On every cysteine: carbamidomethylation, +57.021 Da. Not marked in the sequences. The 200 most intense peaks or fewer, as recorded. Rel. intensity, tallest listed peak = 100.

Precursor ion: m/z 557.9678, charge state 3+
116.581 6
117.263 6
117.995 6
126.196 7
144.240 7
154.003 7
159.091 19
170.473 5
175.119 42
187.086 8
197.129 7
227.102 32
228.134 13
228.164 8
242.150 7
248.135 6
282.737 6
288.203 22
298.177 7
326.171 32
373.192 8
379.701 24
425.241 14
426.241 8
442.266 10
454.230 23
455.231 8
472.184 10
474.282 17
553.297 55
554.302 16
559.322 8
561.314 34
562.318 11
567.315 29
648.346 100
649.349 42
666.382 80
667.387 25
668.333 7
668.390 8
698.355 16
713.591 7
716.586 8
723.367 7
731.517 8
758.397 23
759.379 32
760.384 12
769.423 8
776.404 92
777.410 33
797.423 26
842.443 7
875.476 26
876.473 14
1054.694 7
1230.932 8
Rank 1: VPEVQLMVQSSWLR, 99%
Mods: none; Molecular formula: C75H122N20O21S; Calculated monoisotopic mass: 1670.8814 Da; Precursor mass error: +0.1 ppm; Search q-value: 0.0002
Annotated peaks:
175.12 → y1
288.20 → y2
474.28 → y3
561.31 → y4
648.35 → y5
776.40 → y6
875.48 → y7
197.13 → b2
326.17 → b3
425.24 → b4
553.30 → b5
666.38 → b6
797.42 → b7
758.40 → y6-H2O
759.38 → y6-NH3
379.70 → y6-H2O^2
298.18 → a3
769.42 → a7
227.10 → PE internal
228.13 → VQ internal
242.15 → QL internal
373.19 → QLM internal
454.23 → PEVQ internal
567.32 → PEVQL internal
698.36 → PEVQLM internal
159.09 → imm. W
426.24 → b4+i
455.23 → PEVQ internal+i
554.30 → b5+i
562.32 → y4+i
649.35 → y5+i
667.39 → b6+i
668.39 → b6+2i
760.38 → y6-NH3+i
777.41 → y6+i
876.47 → y7+i

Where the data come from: Digestion of the proteins employed trypsin. Mass spectrometer used: Q Exactive.